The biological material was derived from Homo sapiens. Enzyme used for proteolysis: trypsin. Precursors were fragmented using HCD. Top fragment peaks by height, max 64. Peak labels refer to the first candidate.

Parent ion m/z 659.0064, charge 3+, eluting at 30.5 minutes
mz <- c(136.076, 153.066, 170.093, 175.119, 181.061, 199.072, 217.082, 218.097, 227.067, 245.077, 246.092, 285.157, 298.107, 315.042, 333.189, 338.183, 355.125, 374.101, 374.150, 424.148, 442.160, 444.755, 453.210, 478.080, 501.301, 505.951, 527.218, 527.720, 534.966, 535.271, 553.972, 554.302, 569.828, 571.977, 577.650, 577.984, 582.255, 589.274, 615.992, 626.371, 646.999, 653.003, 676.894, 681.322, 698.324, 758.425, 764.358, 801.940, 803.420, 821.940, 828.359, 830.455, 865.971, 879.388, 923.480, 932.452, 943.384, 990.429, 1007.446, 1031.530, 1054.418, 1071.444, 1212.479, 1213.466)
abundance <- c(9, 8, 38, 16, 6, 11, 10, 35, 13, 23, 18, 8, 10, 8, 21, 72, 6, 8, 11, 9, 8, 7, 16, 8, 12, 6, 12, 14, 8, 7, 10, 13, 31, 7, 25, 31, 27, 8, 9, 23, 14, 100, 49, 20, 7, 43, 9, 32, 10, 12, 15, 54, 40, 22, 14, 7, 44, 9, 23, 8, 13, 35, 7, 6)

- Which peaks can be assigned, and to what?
  175.119	y1
333.189	y3
444.755	y8^2+
501.301	y9^2+
569.828	y10^2+
626.371	y11^2+
676.894	y12^2+
758.425	y13^2+
801.940	y14^2+
830.455	y15^2+
553.972	y15^3+
865.971	y16^2+
577.650	y16^3+
923.480	y17^2+
615.992	y17^3+
245.077	b2
821.940	y15-NH3^2+
227.067	b2-H2O
298.107	b3-H2O
355.125	b4-H2O
442.160	b5-H2O
217.082	a2
653.003	precursor-H2O^3+
136.076	imm(Y)
554.302	y15^3+ M+1
577.984	y16^3+ M+1

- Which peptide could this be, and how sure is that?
  - EDAGSYTLHIVKRGDGTR [0.99]